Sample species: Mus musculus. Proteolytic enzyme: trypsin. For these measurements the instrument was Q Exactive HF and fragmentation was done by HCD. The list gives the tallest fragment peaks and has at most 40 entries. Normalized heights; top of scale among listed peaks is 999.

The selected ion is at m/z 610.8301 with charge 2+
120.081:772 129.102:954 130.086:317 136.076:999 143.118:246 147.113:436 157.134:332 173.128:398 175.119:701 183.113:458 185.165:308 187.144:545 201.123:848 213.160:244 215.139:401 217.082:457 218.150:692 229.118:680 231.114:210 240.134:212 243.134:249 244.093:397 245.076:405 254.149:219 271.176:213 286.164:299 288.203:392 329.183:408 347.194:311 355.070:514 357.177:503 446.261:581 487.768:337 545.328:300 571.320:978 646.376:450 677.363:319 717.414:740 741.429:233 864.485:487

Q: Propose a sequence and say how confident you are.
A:
* LDQFATVVEAK [firm, 99%]

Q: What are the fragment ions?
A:
imm(F): 120.081
y1-H2O: 129.102
y1-NH3: 130.086
y1: 147.113
a2: 201.123
y2: 218.150
b2: 229.118
internal DQ: 244.093
a3: 329.183
y3: 347.194
b3: 357.177
y4: 446.261
y9-H2O^2: 487.768
y5: 545.328
y6: 646.376
y7: 717.414
y8: 864.485